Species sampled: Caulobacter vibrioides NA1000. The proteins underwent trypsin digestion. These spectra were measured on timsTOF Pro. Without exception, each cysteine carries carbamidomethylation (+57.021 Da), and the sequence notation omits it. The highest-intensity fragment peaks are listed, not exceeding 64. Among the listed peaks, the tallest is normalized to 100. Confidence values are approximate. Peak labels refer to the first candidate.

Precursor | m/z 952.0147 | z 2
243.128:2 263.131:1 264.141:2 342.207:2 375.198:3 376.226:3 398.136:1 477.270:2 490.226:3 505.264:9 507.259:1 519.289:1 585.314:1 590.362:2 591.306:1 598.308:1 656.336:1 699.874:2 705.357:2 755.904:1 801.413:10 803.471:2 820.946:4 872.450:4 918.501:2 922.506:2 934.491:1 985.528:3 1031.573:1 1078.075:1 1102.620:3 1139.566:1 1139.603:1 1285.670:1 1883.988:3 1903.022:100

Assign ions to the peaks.
y3 +AER (375.198), y4 +D (490.226), y7 +PLT (801.413), y8 +A (872.450), y9 +L (985.528), y12 +GKD (1285.670), y13++ +L (699.874), y15++ +IE (820.946), b3 +YVI (376.226), b4 +E (505.264), b7 +LGK (803.471), b8 +D (918.501), b9 +L (1031.573), b10 +A (1102.620), b14-H2O++ (755.904), a4 (477.270), parent (1903.022)

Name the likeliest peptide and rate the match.
YVIELGKDLAPLTDAER (99%)